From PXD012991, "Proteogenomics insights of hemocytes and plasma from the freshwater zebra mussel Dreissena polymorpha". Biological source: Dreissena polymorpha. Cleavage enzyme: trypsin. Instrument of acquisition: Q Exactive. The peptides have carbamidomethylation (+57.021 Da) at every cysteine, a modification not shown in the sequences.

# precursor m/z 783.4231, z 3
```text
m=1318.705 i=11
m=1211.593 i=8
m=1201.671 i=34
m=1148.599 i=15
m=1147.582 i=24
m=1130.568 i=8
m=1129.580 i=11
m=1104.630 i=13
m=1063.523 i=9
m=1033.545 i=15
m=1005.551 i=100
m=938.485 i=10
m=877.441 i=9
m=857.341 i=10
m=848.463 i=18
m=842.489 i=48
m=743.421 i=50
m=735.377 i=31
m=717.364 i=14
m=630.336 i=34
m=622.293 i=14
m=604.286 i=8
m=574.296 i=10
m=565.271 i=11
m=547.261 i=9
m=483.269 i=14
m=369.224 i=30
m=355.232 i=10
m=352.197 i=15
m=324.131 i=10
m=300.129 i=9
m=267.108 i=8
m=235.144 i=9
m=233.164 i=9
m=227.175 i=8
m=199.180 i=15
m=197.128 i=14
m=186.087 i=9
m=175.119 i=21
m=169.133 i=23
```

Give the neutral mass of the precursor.
The m/z less the proton mass (1.00728), all multiplied by 3, is 2347.247 Da.

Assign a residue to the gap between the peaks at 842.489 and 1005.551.
Difference 163.062, in line with tyrosine (Y) (residue mass 163.063).

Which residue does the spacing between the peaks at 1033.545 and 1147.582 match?
The gap equals 114.037 and corresponds to asparagine (N), which has a residue mass of 114.043.

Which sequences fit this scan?
EHGLQGILGQNPVYVIFNPPR (99%)

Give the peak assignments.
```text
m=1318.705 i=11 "none"
m=1211.593 i=8 "none"
m=1201.671 i=34 "y10"
m=1148.599 i=15 "none"
m=1147.582 i=24 "b11"
m=1130.568 i=8 "b11-NH3"
m=1129.580 i=11 "b11-H2O"
m=1104.630 i=13 "y9"
m=1063.523 i=9 "none"
m=1033.545 i=15 "b10"
m=1005.551 i=100 "y8"
m=938.485 i=10 "none"
m=877.441 i=9 "none"
m=857.341 i=10 "none"
m=848.463 i=18 "b8"
m=842.489 i=48 "y7"
m=743.421 i=50 "y6"
m=735.377 i=31 "b7"
m=717.364 i=14 "b7-H2O"
m=630.336 i=34 "y5"
m=622.293 i=14 "b6"
m=604.286 i=8 "b6-H2O"
m=574.296 i=10 "b11++"
m=565.271 i=11 "b5"
m=547.261 i=9 "b5-H2O"
m=483.269 i=14 "y4"
m=369.224 i=30 "y3"
m=355.232 i=10 "none"
m=352.197 i=15 "y3-NH3"
m=324.131 i=10 "b3"
m=300.129 i=9 "GQN internal"
m=267.108 i=8 "b2"
m=235.144 i=9 "none"
m=233.164 i=9 "none"
m=227.175 i=8 "IL internal"
m=199.180 i=15 "IL-CO internal"
m=197.128 i=14 "PV internal"
m=186.087 i=9 "QG internal"
m=175.119 i=21 "y1"
m=169.133 i=23 "PV-CO internal"
```